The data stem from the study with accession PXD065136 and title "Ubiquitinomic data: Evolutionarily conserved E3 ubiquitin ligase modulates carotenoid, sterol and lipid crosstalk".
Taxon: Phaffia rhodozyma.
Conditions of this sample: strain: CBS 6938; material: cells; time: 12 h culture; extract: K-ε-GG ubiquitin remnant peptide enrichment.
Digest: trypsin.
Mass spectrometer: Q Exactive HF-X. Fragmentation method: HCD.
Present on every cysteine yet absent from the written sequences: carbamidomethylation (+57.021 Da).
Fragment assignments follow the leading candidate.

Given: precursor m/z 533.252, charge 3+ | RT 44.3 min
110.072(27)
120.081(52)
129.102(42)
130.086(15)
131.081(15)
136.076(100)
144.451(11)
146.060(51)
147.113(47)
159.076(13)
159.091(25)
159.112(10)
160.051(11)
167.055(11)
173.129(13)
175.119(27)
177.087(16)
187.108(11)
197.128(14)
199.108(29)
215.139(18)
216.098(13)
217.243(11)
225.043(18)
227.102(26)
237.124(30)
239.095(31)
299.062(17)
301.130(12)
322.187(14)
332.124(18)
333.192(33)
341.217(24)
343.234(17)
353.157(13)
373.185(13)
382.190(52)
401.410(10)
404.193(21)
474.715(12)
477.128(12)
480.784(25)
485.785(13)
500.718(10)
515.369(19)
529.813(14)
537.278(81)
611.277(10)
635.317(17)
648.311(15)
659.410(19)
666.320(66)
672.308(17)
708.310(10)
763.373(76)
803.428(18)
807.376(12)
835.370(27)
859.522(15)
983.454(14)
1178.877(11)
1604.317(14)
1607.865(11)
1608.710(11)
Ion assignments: immonium H 110.072 | immonium F 120.081 | immonium Y 136.076 | a2 159.112 | y1 175.119 | b2 187.108 | internal PE-CO 199.108 | internal SQ 216.098 | internal PE 227.102 | internal HY 301.130 | y2 322.187 | internal SQH 353.157 | y6-H2O²⁺ 373.185 | y6²⁺ 382.190 | y4 537.278 | y5-H2O 648.311 | y5 666.320 | b6 672.308 | y6 763.373 | a7 807.376 | b7 835.370 | y8 983.454
Putative peptide: VSQHYGYPESQFR
Assignment confidence: very high, 99%
Lower-ranked matches: -
Calculated monoisotopic mass: 1596.7321 Da | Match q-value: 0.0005 | Source protein: ubiquitinyl hydrolase 1 (A0A0F7SHM3) | Location: 621-633 | Taxon: Phaffia rhodozyma | Neutral mass: 1596.734 Da | Residues the ladder does not order: V1-S2, Q3-Y5, S10-Q11